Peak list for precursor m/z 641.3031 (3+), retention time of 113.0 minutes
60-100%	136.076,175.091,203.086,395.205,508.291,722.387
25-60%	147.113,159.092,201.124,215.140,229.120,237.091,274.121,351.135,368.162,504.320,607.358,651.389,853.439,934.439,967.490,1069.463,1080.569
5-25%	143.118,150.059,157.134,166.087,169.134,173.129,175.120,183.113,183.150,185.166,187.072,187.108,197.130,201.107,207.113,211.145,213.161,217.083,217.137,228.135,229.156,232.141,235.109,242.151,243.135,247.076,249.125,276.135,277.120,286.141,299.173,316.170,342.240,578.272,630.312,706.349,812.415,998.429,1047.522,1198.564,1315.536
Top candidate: LDLMDHGTDAMDVLYGR - 99%
Elemental formula: C81H128N22O28S2
Precursor mass error: +8.6 ppm
Share of listed intensity explained: 34%
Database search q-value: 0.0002
Protein: dynamin GTPase (NEMVEDRAFT_v1g191557, A7SN34)
Organism: Nematostella vectensis
Precursor neutral mass: 1920.887 Da
Labelled peaks: [(136.076, "Imm-Y"), (175.120, "y1"), (201.124, "a2"), (229.120, "b2"), (232.141, "y2"), (395.205, "y3"), (508.291, "y4"), (607.358, "y5"), (722.387, "y6"), (998.429, "b9"), (1069.463, "b10"), (1315.536, "b12")]

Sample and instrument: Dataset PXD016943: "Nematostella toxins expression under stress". Sample species: Nematostella vectensis. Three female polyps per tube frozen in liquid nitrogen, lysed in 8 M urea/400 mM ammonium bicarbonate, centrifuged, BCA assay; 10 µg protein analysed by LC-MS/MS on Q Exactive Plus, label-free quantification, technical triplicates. The sample: material: whole polyps (3 females pooled); strain: North Carolina population; treatment: control (20 °C, normal conditions). Proteolysis: trypsin. The technique used to fragment the peptides was HCD.